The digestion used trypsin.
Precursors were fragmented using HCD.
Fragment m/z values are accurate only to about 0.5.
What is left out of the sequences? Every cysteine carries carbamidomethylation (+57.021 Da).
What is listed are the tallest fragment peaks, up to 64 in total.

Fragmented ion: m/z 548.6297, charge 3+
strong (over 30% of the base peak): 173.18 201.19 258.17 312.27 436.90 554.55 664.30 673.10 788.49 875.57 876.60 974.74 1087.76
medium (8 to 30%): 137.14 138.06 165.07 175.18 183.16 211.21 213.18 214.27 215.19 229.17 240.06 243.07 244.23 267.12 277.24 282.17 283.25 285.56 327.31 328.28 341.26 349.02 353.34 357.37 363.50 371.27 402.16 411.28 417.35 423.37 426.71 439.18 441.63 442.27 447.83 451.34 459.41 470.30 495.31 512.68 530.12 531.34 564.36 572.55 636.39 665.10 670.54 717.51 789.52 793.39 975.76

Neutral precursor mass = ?
That works out to 1642.867 Da: (m/z − 1.00728) × 3.

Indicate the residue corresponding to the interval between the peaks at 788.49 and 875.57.
The gap is 87.08, which matches serine (S), residue mass 87.03.

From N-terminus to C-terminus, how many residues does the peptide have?
It has 14 residues.

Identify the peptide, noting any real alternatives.
VTVEQLVSAYIEHR
Conf.: 99%

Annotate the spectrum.
y7 at 875.57 | a2 at 173.18 | y8 at 974.74 | y4 at 554.55 | b2 at 201.19 | y11^2 at 673.10 | y2 at 312.27 | y6 at 788.49 | y9 at 1087.76 | y5 at 717.51 | y6 M+1 at 789.52 | b6 at 670.54 | y8 M+1 at 975.76 | y3-H2O at 423.37 | y1 at 175.18